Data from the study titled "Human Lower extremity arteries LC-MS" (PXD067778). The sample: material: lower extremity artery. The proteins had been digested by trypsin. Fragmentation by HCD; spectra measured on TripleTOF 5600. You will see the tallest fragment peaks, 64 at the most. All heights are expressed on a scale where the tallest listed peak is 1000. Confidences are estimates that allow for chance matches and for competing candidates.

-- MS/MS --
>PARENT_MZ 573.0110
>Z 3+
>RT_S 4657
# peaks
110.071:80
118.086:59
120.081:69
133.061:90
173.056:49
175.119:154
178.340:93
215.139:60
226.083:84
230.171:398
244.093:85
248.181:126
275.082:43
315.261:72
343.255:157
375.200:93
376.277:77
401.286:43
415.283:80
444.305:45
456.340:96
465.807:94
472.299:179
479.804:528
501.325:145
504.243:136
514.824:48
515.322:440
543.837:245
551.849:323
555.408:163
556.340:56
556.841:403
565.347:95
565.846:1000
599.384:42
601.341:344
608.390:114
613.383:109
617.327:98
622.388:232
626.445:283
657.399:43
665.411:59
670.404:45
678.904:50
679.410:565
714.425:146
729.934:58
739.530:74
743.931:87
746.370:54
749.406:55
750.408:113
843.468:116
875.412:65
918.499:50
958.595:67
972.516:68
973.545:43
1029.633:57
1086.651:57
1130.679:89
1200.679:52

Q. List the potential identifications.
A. [+229.1629]-EK[+229.1629]LEATINELV
Conf.: 98%

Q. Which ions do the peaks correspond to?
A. y1 118.09; TI internal 215.14; NE-H2O internal 226.08; tag ion 230.17; NE internal 244.09; b3++ 415.28; b4++ 479.80; b5++ 515.32; b6-H2O++ 556.84; b6++ 565.85; b7-H2O++ 613.38; b7++ 622.39; b8-H2O++ 670.40; b8++ 679.41; b9++ 743.93; b4 958.60; b5 1029.63; b6 1130.68

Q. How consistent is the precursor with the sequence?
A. The error is +2.1 ppm relative to the theoretical m/z of 573.0098.

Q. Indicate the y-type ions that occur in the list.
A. y1.

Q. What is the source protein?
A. Thioredoxin (TXN, P10599), residues 95 to 105.

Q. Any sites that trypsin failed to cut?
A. 1, on the C-terminal side of K2.